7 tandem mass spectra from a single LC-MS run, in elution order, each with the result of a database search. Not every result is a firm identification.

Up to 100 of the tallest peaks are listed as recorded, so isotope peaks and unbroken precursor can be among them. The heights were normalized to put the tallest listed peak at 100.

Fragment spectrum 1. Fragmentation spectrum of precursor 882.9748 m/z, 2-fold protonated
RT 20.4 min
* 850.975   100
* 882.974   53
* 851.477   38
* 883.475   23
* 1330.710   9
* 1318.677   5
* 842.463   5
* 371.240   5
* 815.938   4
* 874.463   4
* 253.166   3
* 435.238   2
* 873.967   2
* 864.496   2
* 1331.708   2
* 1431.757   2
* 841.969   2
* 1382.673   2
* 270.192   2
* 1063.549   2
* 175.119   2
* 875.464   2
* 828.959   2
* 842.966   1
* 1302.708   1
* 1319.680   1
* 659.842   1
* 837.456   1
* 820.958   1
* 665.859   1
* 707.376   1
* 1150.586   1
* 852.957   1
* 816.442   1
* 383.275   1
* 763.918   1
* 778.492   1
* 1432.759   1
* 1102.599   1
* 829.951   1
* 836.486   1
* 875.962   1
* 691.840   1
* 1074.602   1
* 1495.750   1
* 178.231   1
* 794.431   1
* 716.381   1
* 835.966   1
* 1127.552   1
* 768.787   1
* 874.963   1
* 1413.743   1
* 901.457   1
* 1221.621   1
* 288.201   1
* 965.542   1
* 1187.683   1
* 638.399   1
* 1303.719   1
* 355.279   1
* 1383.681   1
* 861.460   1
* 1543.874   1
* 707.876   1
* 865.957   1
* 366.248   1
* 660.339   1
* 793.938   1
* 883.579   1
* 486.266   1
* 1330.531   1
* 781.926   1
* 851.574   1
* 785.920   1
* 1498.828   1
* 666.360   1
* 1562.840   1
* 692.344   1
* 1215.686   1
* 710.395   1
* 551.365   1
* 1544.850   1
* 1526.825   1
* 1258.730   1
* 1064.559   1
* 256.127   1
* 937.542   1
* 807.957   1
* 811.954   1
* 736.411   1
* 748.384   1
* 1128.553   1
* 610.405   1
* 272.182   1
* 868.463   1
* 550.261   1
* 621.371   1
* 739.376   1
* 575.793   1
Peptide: LRLPASPETHLDM[Oxidation]LR
Certainty: 90%
Neutral mass: 1763.935 Da
Assigned peaks: 175.12 is y1 | 253.17 is b2-NH3 | 270.19 is b2 | 288.20 is y2 | 355.28 is a3 | 366.25 is b3-NH3 | 371.24 is y3-CH4SO | 383.28 is b3 | 435.24 is y3 | 486.27 is y4-CH4SO | 550.26 is y4 | 551.37 is b5 | 610.41 is a6 | 621.37 is b6-NH3 | 638.40 is b6 | 659.84 is y12-CH4SO^2 | 660.34 is y12-CH4SO^2 iso1 | 665.86 is b12^2 | 666.36 is b12^2 iso1 | 691.84 is y12^2 | 692.34 is y12^2 iso1 | 716.38 is y13-CH4SO^2 | 736.41 is y6-CH4SO | 739.38 is b13^2 | 748.38 is y13^2 | 837.46 is y7-CH4SO | 850.98 is p-CH4SO^2 | 851.48 is p-CH4SO^2 iso1 | 864.50 is b8 | 873.97 is p-H2O^2 | 874.46 is p-NH3^2 | 874.96 is p-NH3^2 iso1 | 875.46 is p-NH3^2 iso2 | 875.96 is p-NH3^2 iso3 | 882.97 is p^2 | 883.48 is p^2 iso1 | 901.46 is y7 | 937.54 is a9 | 965.54 is b9 | 1063.55 is y9-CH4SO | 1064.56 is y9-CH4SO iso1 | 1074.60 is a10 | 1102.60 is b10 | 1127.55 is y9 | 1128.55 is y9 iso1 | 1150.59 is y10-CH4SO | 1187.68 is a11 | 1215.69 is b11 | 1221.62 is y11-CH4SO | 1302.71 is a12 | 1303.72 is a12 iso1 | 1318.68 is y12-CH4SO | 1319.68 is y12-CH4SO iso1 | 1330.71 is b12 | 1331.71 is b12 iso1 | 1382.67 is y12 | 1383.68 is y12 iso1 | 1413.74 is b13-CH4SO | 1431.76 is y13-CH4SO | 1432.76 is y13-CH4SO iso1 | 1495.75 is y13 | 1526.83 is b14-CH4SO

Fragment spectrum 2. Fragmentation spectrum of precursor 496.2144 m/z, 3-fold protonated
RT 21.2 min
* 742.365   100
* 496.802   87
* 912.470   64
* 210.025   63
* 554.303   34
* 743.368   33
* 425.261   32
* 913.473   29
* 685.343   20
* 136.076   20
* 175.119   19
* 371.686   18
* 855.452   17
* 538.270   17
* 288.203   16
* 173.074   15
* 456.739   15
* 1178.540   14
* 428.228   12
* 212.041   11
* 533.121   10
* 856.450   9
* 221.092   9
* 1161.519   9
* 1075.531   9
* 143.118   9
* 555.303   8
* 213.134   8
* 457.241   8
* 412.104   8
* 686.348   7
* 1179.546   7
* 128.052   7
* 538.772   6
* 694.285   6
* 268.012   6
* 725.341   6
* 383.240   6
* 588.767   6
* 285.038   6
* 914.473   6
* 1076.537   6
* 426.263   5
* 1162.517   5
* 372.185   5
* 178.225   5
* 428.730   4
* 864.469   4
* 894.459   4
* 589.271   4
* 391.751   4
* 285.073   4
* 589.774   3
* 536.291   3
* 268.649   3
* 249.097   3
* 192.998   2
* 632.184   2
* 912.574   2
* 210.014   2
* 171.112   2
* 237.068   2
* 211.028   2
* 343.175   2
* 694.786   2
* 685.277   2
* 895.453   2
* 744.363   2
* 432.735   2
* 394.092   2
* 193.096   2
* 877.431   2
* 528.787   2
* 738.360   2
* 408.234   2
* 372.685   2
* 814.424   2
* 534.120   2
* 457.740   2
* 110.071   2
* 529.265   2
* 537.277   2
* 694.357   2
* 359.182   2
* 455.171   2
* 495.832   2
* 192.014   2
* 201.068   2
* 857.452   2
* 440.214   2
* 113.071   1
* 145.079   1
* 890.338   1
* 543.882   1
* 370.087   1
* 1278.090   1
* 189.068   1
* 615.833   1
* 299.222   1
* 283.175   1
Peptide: unassigned
Neutral mass: 1485.621 Da

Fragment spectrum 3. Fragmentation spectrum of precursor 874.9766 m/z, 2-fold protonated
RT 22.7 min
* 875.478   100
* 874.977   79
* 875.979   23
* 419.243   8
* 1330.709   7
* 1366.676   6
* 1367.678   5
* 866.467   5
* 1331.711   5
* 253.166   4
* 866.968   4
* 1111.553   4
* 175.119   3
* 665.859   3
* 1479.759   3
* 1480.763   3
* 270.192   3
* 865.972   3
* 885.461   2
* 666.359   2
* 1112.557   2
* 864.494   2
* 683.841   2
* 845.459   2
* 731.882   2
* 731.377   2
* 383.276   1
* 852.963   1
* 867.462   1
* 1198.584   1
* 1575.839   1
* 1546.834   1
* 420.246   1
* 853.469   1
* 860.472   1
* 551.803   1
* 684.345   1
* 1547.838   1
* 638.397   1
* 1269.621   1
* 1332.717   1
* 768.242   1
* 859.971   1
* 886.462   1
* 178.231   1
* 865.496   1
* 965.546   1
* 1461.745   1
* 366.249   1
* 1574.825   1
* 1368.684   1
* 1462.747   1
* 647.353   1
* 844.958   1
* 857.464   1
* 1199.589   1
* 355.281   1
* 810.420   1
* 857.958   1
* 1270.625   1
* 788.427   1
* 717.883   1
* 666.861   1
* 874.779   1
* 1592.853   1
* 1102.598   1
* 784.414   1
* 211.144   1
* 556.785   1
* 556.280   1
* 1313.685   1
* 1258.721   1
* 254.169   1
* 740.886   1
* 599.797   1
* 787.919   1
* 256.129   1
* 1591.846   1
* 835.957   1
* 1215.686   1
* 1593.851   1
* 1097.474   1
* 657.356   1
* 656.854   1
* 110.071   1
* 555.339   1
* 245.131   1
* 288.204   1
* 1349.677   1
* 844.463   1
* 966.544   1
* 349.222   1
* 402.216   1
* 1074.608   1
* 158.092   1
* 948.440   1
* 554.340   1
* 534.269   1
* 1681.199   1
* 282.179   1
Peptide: LRLPASPETHLDMLR
Certainty: 99%
Neutral mass: 1747.939 Da
Assigned peaks: 110.07 is imm. H | 158.09 is y1-NH3 | 175.12 is y1 | 211.14 is LP internal | 245.13 is ML internal | 253.17 is b2-NH3 | 254.17 is b2-NH3 iso1 | 256.13 is PAS internal | 270.19 is b2 | 282.18 is LPA internal | 288.20 is y2 | 355.28 is a3 | 366.25 is b3-NH3 | 383.28 is b3 | 402.22 is y3-NH3 | 419.24 is y3 | 420.25 is y3 iso1 | 534.27 is y4 | 551.80 is b10^2 | 556.28 is y9^2 | 556.79 is y9^2 iso1 | 599.80 is y10^2 | 638.40 is b6 | 647.35 is y5 | 656.85 is b12-H2O^2 | 657.36 is b12-H2O^2 iso1 | 665.86 is b12^2 | 666.36 is b12^2 iso1 | 666.86 is b12^2 iso2 | 683.84 is y12^2 | 684.35 is y12^2 iso1 | 731.38 is b13^2 | 731.88 is b13^2 iso1 | 784.41 is y6 | 787.92 is b14^2 | 864.49 is b8 | 865.50 is b8 iso1 | 865.97 is p-H2O^2 | 866.47 is p-NH3^2 | 866.97 is p-NH3^2 iso1 | 867.46 is p-NH3^2 iso2 | 874.98 is p^2 | 875.48 is p^2 iso1 | 875.98 is p^2 iso2 | 885.46 is y7 | 886.46 is y7 iso1 | 965.55 is b9 | 966.54 is b9 iso1 | 1074.61 is a10 | 1102.60 is b10 | 1111.55 is y9 | 1112.56 is y9 iso1 | 1198.58 is y10 | 1199.59 is y10 iso1 | 1215.69 is b11 | 1269.62 is y11 | 1270.63 is y11 iso1 | 1313.69 is b12-NH3 | 1330.71 is b12 | 1331.71 is b12 iso1 | 1332.72 is b12 iso2 | 1366.68 is y12 | 1367.68 is y12 iso1 | 1368.68 is y12 iso2 | 1461.75 is b13 | 1462.75 is b13 iso1 | 1479.76 is y13 | 1480.76 is y13 iso1 | 1546.83 is a14 | 1547.84 is a14 iso1 | 1574.83 is b14 | 1575.84 is b14 iso1

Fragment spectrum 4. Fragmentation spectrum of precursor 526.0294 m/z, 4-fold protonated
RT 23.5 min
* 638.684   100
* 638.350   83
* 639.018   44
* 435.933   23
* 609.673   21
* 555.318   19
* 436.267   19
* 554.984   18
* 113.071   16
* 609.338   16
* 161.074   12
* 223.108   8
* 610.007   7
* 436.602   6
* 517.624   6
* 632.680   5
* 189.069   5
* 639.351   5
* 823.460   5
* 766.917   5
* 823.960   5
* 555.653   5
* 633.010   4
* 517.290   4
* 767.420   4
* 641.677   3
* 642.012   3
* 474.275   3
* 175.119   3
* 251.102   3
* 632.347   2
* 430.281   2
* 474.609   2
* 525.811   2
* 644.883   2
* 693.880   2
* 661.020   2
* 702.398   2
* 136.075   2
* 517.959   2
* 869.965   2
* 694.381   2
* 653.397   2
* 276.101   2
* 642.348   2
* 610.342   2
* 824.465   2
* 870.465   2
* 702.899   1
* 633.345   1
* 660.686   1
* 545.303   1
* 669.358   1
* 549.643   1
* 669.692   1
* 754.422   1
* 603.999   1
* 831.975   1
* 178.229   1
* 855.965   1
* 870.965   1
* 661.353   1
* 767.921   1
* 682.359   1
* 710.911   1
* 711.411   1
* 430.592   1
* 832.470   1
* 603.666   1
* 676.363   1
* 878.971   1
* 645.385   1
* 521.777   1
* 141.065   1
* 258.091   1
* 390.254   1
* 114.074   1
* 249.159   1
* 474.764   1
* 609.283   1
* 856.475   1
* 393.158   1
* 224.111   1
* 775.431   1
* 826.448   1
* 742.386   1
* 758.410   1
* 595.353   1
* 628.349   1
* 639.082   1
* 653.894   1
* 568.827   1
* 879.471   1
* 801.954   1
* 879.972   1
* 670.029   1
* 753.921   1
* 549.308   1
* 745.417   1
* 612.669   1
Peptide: GMSYLEDVRLVHRDLAAR
Certainty: 99%
Neutral mass: 2100.088 Da
Assigned peaks: 136.08 is imm. Y | 161.07 is a2 | 175.12 is y1 | 189.07 is b2 | 223.11 is SY-CO internal | 224.11 is SY-CO internal iso1 | 251.10 is SY internal | 258.09 is b3-H2O | 276.10 is b3 | 430.28 is y4 | 435.93 is y11^3 | 436.27 is y11^3 iso1 | 436.60 is y11^3 iso2 | 474.28 is y12^3 | 474.61 is y12^3 iso1 | 517.29 is y13^3 | 517.62 is y13^3 iso1 | 517.96 is y13^3 iso2 | 521.78 is p-NH3^4 | 545.30 is y5 | 554.98 is y14^3 | 555.32 is y14^3 iso1 | 555.65 is y14^3 iso2 | 595.35 is y10-NH3^2 | 609.34 is y15^3 | 609.67 is y15^3 iso1 | 610.01 is y15^3 iso2 | 610.34 is y15^3 iso3 | 638.35 is y16^3 | 638.68 is y16^3 iso1 | 639.02 is y16^3 iso2 | 639.35 is y16^3 iso3 | 644.88 is y11-NH3^2 | 645.39 is y11-NH3^2 iso1 | 653.40 is y11^2 | 653.89 is y11^2 iso1 | 702.40 is y12-NH3^2 | 702.90 is y12-NH3^2 iso1 | 710.91 is y12^2 | 711.41 is y12^2 iso1 | 766.92 is y13-NH3^2 | 767.42 is y13-NH3^2 iso1 | 767.92 is y13-NH3^2 iso2 | 775.43 is y13^2 | 823.46 is y14-NH3^2 | 823.96 is y14-NH3^2 iso1 | 824.47 is y14-NH3^2 iso2 | 831.98 is y14^2 | 832.47 is y14^2 iso1

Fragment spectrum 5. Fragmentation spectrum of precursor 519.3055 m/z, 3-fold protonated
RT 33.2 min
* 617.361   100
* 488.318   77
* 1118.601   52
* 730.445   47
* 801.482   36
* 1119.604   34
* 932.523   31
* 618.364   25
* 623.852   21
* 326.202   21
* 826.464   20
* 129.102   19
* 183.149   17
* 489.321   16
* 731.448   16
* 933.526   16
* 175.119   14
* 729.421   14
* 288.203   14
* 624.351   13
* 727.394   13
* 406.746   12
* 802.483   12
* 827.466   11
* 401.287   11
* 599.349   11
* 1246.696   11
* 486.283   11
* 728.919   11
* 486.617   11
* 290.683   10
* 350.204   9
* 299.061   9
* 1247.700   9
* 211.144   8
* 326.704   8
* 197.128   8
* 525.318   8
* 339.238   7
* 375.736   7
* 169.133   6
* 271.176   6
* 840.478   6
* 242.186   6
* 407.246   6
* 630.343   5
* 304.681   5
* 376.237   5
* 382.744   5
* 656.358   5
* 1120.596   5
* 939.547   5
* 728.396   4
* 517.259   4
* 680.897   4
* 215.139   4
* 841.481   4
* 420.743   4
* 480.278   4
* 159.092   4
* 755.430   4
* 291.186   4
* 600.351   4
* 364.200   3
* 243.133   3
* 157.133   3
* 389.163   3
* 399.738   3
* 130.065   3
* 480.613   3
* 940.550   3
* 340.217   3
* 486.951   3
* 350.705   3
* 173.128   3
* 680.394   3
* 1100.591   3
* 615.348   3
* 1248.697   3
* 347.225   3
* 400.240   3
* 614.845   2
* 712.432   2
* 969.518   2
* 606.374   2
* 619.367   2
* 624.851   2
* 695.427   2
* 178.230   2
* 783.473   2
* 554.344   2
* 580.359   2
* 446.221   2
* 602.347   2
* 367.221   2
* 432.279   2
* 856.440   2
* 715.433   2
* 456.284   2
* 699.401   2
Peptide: VPIKWMALESILR
Certainty: 99%
Neutral mass: 1554.895 Da
Assigned peaks: 159.09 is imm. W | 169.13 is a2 | 175.12 is y1 | 197.13 is b2 | 211.14 is b4-NH3^2 | 215.14 is LE-CO internal | 242.19 is IK internal | 243.13 is LE internal | 271.18 is y2-NH3 | 288.20 is y2 | 339.24 is PIK internal | 389.16 is WMA internal | 401.29 is y3 | 446.22 is KWM internal | 486.28 is y12^3 | 486.62 is y12^3 iso1 | 486.95 is y12^3 iso2 | 488.32 is y4 | 489.32 is y4 iso1 | 517.26 is KWMA internal | 525.32 is PIKW internal | 599.35 is y5-H2O | 600.35 is y5-H2O iso1 | 606.37 is b5-H2O | 614.85 is y10-H2O^2 | 615.35 is y10-H2O^2 iso1 | 617.36 is y5 | 618.36 is y5 iso1 | 619.37 is y5 iso2 | 623.85 is y10^2 | 624.35 is y10^2 iso1 | 624.85 is y10^2 iso2 | 656.36 is PIKWM internal | 680.39 is y11^2 | 680.90 is y11^2 iso1 | 712.43 is y6-H2O | 727.39 is PIKWMA internal | 728.40 is PIKWMA internal iso1 | 728.92 is y12^2 | 729.42 is y12^2 iso1 | 730.45 is y6 | 731.45 is y6 iso1 | 755.43 is b6 | 783.47 is y7-H2O | 801.48 is y7 | 802.48 is y7 iso1 | 826.46 is b7 | 827.47 is b7 iso1 | 932.52 is y8 | 933.53 is y8 iso1 | 939.55 is b8 | 940.55 is b8 iso1 | 1100.59 is y9-H2O | 1118.60 is y9 | 1119.60 is y9 iso1 | 1246.70 is y10 | 1247.70 is y10 iso1 | 1248.70 is y10 iso2

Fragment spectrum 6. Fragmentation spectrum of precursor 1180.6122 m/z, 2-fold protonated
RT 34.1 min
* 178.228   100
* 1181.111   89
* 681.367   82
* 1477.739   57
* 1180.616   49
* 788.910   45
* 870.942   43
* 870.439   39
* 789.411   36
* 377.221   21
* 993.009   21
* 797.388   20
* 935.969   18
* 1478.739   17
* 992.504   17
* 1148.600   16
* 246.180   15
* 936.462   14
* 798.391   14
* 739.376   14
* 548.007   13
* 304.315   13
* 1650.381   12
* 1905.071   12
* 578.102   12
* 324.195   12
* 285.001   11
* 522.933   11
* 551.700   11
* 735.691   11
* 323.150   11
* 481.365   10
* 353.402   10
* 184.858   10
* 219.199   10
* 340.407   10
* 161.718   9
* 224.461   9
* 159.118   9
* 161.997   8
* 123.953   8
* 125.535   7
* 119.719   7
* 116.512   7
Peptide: GERLPQPPIC[Carbamidomethyl]TIDVYMIMVK
Certainty: 90%
Neutral mass: 2359.210 Da
Assigned peaks: 246.18 is y2 | 377.22 is y3 | 681.37 is b6 | 739.38 is b13^2 | 788.91 is b14^2 | 789.41 is b14^2 iso1 | 870.44 is b15^2 | 870.94 is b15^2 iso1 | 935.97 is b16^2 | 992.50 is b17^2 | 993.01 is b17^2 iso1 | 1180.62 is p^2 | 1181.11 is p^2 iso1 | 1477.74 is b13 | 1478.74 is b13 iso1

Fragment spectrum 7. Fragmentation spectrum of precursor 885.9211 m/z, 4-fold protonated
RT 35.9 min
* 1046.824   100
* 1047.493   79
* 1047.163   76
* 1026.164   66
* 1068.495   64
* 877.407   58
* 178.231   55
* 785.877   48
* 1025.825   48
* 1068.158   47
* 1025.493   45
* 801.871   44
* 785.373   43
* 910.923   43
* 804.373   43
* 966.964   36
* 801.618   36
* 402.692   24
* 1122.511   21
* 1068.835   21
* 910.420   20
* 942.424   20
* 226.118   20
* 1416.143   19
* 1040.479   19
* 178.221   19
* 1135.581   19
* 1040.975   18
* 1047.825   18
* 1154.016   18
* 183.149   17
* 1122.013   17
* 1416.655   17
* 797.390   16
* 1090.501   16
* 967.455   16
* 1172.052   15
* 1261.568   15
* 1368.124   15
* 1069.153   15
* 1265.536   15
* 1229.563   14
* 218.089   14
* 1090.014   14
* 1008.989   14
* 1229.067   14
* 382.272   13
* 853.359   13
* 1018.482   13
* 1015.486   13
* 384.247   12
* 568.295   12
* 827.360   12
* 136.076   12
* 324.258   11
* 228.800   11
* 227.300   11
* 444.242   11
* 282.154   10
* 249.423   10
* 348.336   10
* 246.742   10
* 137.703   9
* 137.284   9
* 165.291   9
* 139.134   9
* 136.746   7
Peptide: LPQPPIC[Carbamidomethyl]TIDVYM[Oxidation]IMVKC[Carbamidomethyl]WM[Oxidation]IDSEC[Carbamidomethyl]RPR
Certainty: 65%
Other candidates: LPQPPIC[Carbamidomethyl]TIDVYM[Oxidation]IM[Oxidation]VKC[Carbamidomethyl]WMIDSEC[Carbamidomethyl]RPR (confidence 15%)
Localization is not certain.
Neutral mass: 3539.655 Da
Assigned peaks, assuming the first: 136.08 is imm. Y | 183.15 is a2 | 402.69 is y6^2 | 804.37 is y6 | 827.36 is y12^2 | 910.42 is y14-CH4SO^2 | 910.92 is y14-CH4SO^2 iso1 | 942.42 is y14^2 | 1068.16 is y25^3 | 1068.50 is y25^3 iso1 | 1068.84 is y25^3 iso2 | 1090.50 is b26^3 | 1122.01 is y17-CH4SO^2 | 1122.51 is y17-CH4SO^2 iso1 | 1135.58 is b10 | 1154.02 is y17^2 | 1368.12 is y21^2

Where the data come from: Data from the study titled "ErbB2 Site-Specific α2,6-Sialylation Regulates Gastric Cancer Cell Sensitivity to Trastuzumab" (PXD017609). This one is from Homo sapiens. Experimental condition: material: ErbB2 immunoprecipitate, gel band. Proteolysis: trypsin. Instrument: Orbitrap Fusion, HCD.